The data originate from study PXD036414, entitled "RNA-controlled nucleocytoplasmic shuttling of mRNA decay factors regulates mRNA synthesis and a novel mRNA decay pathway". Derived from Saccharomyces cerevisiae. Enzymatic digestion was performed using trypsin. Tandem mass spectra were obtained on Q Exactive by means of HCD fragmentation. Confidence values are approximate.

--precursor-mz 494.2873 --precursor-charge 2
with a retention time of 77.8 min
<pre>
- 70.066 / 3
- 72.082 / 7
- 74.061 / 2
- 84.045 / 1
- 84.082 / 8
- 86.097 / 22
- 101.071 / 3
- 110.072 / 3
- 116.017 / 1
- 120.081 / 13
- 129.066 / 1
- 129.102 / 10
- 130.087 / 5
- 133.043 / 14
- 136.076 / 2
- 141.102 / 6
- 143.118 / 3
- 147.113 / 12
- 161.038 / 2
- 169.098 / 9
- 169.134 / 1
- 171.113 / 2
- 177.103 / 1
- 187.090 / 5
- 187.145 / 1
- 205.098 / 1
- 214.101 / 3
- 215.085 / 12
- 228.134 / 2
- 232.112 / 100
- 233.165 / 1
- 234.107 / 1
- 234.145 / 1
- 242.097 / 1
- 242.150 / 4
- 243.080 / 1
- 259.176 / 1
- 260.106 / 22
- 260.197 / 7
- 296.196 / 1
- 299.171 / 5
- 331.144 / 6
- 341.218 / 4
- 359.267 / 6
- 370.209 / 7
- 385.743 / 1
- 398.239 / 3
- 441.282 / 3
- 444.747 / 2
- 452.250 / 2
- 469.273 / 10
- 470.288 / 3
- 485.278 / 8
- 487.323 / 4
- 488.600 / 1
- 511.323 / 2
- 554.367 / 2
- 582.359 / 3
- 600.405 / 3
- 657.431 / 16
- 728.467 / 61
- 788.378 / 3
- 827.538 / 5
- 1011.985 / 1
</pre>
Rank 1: C[Carbamidomethyl]VAGIQVLK
Assignment confidence: 99%
Modified residues: carbamidomethylation on C1; Calculated monoisotopic mass: 986.5583 Da; Intensity explained: 77%; Bond coverage: 8 of 8; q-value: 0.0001; Taxon: Saccharomyces cerevisiae; Neutral mass: 986.560 Da; Order taken from the database: none
What each peak is: 232.112 a2, 728.467 y7, 86.097 imm L/I, 260.106 b2, 657.431 y6, 133.043 a1, 147.113 y1, 129.102 y1-H2O, 485.278 precursor-H2O^2+, 84.082 imm K-NH3, 370.209 internal-AGIQ, 260.197 y2, 72.082 imm V, 331.144 b3, 359.267 y3, 299.171 internal-GIQ, 130.087 y1-NH3, 827.538 y8, 487.323 y4, 242.150 internal-IQ, 341.218 internal-IQV, 600.405 y5, 101.071 imm Q, 398.239 internal-GIQV, 143.118 internal-VA-CO, 228.134 internal-QV, 171.113 internal-VA, 242.097 b2-H2O, 84.045 imm Q-NH3, 129.066 internal-AG